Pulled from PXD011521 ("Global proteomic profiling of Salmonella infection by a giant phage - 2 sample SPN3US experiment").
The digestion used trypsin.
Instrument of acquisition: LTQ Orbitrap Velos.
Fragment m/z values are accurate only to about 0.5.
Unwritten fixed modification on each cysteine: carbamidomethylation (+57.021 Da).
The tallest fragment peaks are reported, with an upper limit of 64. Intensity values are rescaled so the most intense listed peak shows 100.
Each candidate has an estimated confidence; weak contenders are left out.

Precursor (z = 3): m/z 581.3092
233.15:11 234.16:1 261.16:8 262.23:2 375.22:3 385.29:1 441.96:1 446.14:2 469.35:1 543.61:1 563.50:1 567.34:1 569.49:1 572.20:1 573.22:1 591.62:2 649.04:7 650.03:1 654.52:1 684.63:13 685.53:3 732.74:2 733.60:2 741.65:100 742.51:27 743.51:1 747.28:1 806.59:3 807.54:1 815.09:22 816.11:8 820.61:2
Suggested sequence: IFNADWIIDGKPQPK
Estimated confidence: firm
Not ruled out: nothing close
Mods: none | Elemental formula: C82H124N20O22 | Monoisotopic mass: 1740.9199 Da | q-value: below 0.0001 | Residues the ladder does not order: W6-K15
Explained peaks: 741.65 is y13^2; 815.09 is y14^2; 684.63 is y12^2; 233.15 is a2; 261.16 is b2; 649.04 is y11^2; 375.22 is b3; 591.62 is y10^2